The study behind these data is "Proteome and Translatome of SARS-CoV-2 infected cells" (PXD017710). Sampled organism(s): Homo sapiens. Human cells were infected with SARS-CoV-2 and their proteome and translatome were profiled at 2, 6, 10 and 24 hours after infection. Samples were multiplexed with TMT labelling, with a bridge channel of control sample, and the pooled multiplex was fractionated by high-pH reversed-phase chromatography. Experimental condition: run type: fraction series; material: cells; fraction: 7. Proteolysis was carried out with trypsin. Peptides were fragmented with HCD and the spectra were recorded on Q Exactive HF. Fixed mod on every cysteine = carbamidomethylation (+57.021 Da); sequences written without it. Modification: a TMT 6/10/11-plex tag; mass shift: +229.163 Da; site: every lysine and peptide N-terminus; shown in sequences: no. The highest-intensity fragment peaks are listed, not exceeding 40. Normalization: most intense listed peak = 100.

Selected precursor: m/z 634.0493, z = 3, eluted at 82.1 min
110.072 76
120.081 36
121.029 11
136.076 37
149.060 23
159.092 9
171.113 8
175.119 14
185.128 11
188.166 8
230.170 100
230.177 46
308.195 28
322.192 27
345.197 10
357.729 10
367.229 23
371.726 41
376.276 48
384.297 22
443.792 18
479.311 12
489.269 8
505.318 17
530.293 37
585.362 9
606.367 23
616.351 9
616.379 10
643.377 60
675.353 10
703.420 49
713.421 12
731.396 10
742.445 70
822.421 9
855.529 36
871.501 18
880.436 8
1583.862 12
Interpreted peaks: 376.28 = y1, 505.32 = y2, 606.37 = y3, 703.42 = y4, 367.23 = b1, 530.29 = b2, 643.38 = b3, 322.19 = b3^2, 742.45 = b4, 371.73 = b4^2, 855.53 = b5, 185.13 = int LA, 110.07 = imm(H), 136.08 = imm(Y), 230.17 = tag ion
Best match: HYIVLLASAPTEK (0.99)
PTMs: only the fixed ones
Molecular formula: C83[13C]8H148N18[15N]2O23
Monoisotopic mass: 1899.1235 Da
Protein: Poly(A) polymerase alpha (PAPOLA, P51003)
Location: 373-385
Protein's organism: Homo sapiens
Measured neutral mass: 1899.126 Da
Order not shown by the fragments: L6-A9